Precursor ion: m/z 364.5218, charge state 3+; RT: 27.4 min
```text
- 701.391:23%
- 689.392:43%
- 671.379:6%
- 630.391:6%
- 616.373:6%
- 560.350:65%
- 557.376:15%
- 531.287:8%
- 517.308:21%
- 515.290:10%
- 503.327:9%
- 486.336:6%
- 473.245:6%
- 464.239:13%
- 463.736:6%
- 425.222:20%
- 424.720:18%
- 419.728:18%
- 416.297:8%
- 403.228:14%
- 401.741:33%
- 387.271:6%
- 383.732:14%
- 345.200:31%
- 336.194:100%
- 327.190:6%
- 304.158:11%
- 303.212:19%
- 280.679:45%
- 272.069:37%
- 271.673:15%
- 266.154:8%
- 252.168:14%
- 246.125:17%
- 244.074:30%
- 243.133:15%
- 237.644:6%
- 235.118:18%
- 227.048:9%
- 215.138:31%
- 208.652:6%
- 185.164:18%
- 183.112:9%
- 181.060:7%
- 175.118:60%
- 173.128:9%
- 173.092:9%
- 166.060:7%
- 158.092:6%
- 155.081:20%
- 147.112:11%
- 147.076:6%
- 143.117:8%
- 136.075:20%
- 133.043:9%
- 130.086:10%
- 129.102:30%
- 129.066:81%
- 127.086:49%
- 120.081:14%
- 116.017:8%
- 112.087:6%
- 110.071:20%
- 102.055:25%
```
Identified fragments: y1 (175.118), y2 (303.212), y3 (416.297), y3 2+ (208.652), y4 (503.327), y4 2+ (252.168), y5 (560.350), y5 2+ (280.679), y6 (689.392), y6 2+ (345.200), y7 2+ (401.741), y1-NH3 (158.092), y5-H2O 2+ (271.673), y6-H2O (671.379), y6-H2O 2+ (336.194), y8-NH3 2+ (473.245), b2-H2O (272.069), a1 (102.055), int. LE-CO (215.138), int. LE (243.133), immonium R-NH3 (112.087), immonium C(cam) (133.043)
Sequence: EC[Carbamidomethyl]LEGSLKR
Confidence: firm, 99%
PTMs: carbamidomethylation on C2
Mass error: -0.5 ppm
Bond coverage: 7 of 8
From protein: NADP-dependent oxidoreductase domain-containing protein (AXG93_4905s1160, A0A176VKX2)
Protein positions: 112-120
Organism: Marchantia polymorpha
Order not shown by the fragments: E1-C2

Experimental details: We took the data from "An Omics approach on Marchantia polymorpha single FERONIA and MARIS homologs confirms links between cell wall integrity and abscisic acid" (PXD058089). Derived from Marchantia polymorpha. The sample: run type: fraction series; material: thallus with rhizoids; pooled conditions: Tak-1, Tak-2, Mpfer-1, Mpmri-1; extract: strong cation exchange fractionation; fraction: SCX fraction 8. Protease for the digest: trypsin. Instrument = Q Exactive Plus; fragmentation = HCD.